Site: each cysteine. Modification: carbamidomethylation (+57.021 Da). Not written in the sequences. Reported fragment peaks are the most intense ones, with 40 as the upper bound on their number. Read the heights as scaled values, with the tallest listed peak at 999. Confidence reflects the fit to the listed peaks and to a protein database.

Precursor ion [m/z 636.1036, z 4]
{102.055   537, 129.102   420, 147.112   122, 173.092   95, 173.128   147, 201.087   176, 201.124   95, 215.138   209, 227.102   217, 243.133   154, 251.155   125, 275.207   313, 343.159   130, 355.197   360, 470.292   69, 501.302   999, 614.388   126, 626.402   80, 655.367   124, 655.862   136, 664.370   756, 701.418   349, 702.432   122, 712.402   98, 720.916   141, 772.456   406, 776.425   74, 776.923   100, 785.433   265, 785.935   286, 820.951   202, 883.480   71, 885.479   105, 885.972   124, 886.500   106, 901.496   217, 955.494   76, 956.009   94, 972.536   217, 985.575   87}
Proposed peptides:
1. ELVRKPYVLNDLEAEASLPEKK (confidence 0.99)
Calculated mass: 2540.3850 Da | Bonds covered: 13 of 21 | Taxon: Homo sapiens | Measured neutral mass: 2540.385 Da
What each peak is:
{102.055   537 "a1", 129.102   420 "y1-H2O", 147.112   122 "y1", 173.092   95 "int. EA-CO", 173.128   147 "int. SL-CO", 201.087   176 "int. EA", 201.124   95 "int. SL", 215.138   209 "a2", 227.102   217 "int. PE", 243.133   154 "b2", 251.155   125 "y4++", 275.207   313 "y2", 343.159   130 "int. LND", 355.197   360 "int. PEK", 470.292   69 "?", 501.302   999 "y4", 614.388   126 "y5", 626.402   80 "b5", 655.367   124 "b11-H2O++", 655.862   136 "b11-NH3++", 664.370   756 "b11++", 701.418   349 "y6", 702.432   122 "?", 712.402   98 "b12-NH3++", 720.916   141 "b12++", 772.456   406 "y7", 776.425   74 "b13-H2O++", 776.923   100 "b13-NH3++", 785.433   265 "b13++", 785.935   286 "b13++ iso1", 820.951   202 "b14++", 883.480   71 "y8-H2O", 885.479   105 "b15++", 885.972   124 "?", 886.500   106 "?", 901.496   217 "y8", 955.494   76 "?", 956.009   94 "?", 972.536   217 "y9", 985.575   87 "b8"}

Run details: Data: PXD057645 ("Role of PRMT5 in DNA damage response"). This sample is of Homo sapiens origin. Conditions of this sample: treatment: untreated. The proteins had been digested by trypsin. Peptides were fragmented with HCD and the spectra were recorded on Orbitrap Exploris 240.